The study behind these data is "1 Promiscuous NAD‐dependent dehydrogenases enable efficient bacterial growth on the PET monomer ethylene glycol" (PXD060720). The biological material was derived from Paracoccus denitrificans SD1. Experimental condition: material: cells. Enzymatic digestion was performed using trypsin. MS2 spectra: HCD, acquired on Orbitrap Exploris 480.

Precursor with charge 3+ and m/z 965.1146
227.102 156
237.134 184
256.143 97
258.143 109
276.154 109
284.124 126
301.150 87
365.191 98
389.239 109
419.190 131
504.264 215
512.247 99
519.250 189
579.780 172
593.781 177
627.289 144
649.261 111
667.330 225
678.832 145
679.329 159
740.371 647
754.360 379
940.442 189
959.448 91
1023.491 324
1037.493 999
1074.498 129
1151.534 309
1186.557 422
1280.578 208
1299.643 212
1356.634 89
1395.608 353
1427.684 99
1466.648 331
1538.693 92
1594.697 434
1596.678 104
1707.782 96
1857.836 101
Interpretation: VHQN[+0.9840]FLPEGYLGAADENPWSYDIEK, very likely, 95%
Molecular formula: C132H185N31O43; Calculated monoisotopic mass: 2892.3243 Da; Share of listed intensity explained: 88%; Cleavages seen: 19 of 24; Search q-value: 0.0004; Source protein: Extracellular solute-binding protein, family 5 (Pden_1248, A1B1F9); Residues: 334-358; Protein's organism: Paracoccus denitrificans; Measured neutral mass: 2892.322 Da
What each peak is: 276.154 is y2 | 389.239 is y3 | 504.264 is y4 | 667.330 is y5 | 754.360 is y6 | 940.442 is y7 | 1037.493 is y8 | 519.250 is y8++ | 1151.534 is y9 | 1280.578 is y10 | 1395.608 is y11 | 1466.648 is y12 | 1594.697 is y14 | 1707.782 is y15 | 237.134 is b2 | 365.191 is b3 | 627.289 is b5 | 740.371 is b6 | 1023.491 is b9 | 512.247 is b9++ | 1186.557 is b10 | 593.781 is b10++ | 1299.643 is b11 | 678.832 is b12++ | 1427.684 is b13 | 258.143 is y2-H2O | 959.448 is precursor-NH3+++ | 227.102 is int. PE | 284.124 is int. PEG | 649.261 is int. PWSYD | 679.329 is b12++ isotope